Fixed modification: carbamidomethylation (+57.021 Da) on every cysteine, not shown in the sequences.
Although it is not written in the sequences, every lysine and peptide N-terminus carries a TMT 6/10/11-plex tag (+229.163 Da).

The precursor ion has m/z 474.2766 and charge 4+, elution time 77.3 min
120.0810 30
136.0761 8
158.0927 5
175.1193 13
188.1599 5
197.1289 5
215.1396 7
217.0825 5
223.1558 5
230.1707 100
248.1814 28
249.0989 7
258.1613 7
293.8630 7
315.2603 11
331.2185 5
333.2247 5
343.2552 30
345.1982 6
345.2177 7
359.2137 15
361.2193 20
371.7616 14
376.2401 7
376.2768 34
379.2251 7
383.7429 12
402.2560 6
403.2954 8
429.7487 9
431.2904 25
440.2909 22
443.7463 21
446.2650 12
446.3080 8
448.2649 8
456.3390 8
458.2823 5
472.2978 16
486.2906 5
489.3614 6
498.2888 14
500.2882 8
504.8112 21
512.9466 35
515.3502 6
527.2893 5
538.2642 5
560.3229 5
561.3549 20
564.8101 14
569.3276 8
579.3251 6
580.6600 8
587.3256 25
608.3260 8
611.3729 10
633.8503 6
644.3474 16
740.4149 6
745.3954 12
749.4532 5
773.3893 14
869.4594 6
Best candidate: ERLEEIESFRK (firm)
PTMs: only the fixed ones | Formula: C78[13C]8H142N20[15N]2O25 | Mass error: +2.5 ppm | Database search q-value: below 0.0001 | Protein match: ERC protein 2 (Erc2, Q6PH08) | Position in protein: 610-620 | Species: Mus musculus | Precursor neutral mass: 1893.077 Da | Order not shown by the fragments: F9-R10
Annotated peaks:
120.0810 30 immonium F
136.0761 8 ?
158.0927 5 ?
175.1193 13 ?
188.1599 5 ?
197.1289 5 ?
215.1396 7 ?
217.0825 5 ?
223.1558 5 ?
230.1707 100 intact tag
248.1814 28 ?
249.0989 7 ?
258.1613 7 b2 2+
293.8630 7 ?
315.2603 11 ?
331.2185 5 a1
333.2247 5 ?
343.2552 30 ?
345.1982 6 ?
345.2177 7 ?
359.2137 15 b1
361.2193 20 ?
371.7616 14 ?
376.2401 7 ?
376.2768 34 y1
379.2251 7 b4 2+
383.7429 12 y4 2+
402.2560 6 ?
403.2954 8 ?
429.7487 9 ?
431.2904 25 ?
440.2909 22 ?
443.7463 21 b5 2+
446.2650 12 ?
446.3080 8 ?
448.2649 8 y5 2+
456.3390 8 ?
458.2823 5 ?
472.2978 16 ?
486.2906 5 ?
489.3614 6 ?
498.2888 14 b2-NH3
500.2882 8 b6 2+
504.8112 21 y6 2+
512.9466 35 ?
515.3502 6 y2-NH3
527.2893 5 ?
538.2642 5 ?
560.3229 5 y7-H2O 2+
561.3549 20 ?
564.8101 14 b7 2+
569.3276 8 y7 2+
579.3251 6 ?
580.6600 8 ?
587.3256 25 ?
608.3260 8 b8 2+
611.3729 10 b3-NH3
633.8503 6 y8 2+
644.3474 16 ?
740.4149 6 b4-NH3
745.3954 12 ?
749.4532 5 y4-NH3
773.3893 14 ?
869.4594 6 b5-NH3

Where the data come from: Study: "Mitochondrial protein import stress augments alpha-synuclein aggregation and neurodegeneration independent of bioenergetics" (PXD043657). The sample material stems from Mus musculus. Conditions of this sample: material: spinal cord, Triton X-100 insoluble fraction; extract: 0.5% Triton X-100 insoluble fraction. Protein cleavage by trypsin. Instrument for these spectra: Orbitrap Fusion Lumos.